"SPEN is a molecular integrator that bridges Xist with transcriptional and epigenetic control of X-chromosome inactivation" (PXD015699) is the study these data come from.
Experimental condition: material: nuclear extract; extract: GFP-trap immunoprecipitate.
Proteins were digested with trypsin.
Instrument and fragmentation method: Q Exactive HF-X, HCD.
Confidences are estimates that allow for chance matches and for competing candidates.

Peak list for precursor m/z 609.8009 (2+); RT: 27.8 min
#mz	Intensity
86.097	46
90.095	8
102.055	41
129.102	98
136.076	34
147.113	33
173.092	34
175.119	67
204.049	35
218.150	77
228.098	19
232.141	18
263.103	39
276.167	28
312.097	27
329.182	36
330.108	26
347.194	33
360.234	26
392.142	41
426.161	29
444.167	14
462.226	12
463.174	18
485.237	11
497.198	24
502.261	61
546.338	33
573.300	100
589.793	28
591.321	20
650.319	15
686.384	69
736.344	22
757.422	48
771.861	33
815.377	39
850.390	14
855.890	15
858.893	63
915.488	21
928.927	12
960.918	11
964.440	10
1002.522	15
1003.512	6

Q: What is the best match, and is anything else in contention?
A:
#1 ESSGTAIAPETR (confidence 99%)

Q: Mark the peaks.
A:
| m/z | ion |
|---|---|
| 86.10 | immonium L/I |
| 102.06 | a1 |
| 175.12 | y1 |
| 276.17 | y2 |
| 485.24 | y4-NH3 |
| 502.26 | y4 |
| 573.30 | y5 |
| 686.38 | y6 |
| 757.42 | y7 |
| 915.49 | y9 |
| 1002.52 | y10 |

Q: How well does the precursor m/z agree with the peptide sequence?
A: Calculation gives m/z 609.8017, hence an error of -1.3 ppm.

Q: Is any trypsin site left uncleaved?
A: Zero.